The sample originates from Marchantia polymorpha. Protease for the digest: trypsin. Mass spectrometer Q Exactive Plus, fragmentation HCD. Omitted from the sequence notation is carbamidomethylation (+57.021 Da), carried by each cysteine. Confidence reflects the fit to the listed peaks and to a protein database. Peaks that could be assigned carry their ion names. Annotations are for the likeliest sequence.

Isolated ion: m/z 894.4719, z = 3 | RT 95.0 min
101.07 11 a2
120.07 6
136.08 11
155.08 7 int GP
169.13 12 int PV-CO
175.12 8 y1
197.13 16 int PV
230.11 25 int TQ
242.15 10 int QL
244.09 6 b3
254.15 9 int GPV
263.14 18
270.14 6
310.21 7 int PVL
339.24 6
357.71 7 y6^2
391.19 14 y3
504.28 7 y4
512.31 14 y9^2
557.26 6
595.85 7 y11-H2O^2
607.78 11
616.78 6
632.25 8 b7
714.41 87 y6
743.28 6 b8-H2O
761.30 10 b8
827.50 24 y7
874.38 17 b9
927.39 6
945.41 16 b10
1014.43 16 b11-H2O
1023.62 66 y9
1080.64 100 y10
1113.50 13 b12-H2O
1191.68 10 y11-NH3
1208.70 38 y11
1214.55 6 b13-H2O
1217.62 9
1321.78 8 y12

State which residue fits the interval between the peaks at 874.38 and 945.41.
With a residue mass of 71.04, alanine (A) matches the gap of 71.03.

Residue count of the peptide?
26 amino acid residues.

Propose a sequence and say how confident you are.
AGDSTAEELASVTQLQGPVLPIISER (very high, 99%)

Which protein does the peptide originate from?
60S ribosomal protein L13 (AXG93_891s1000, A0A176VM06), residues 135 to 160.

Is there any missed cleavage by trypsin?
No missed sites.

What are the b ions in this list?
b3, b7, b8, b9 and b10.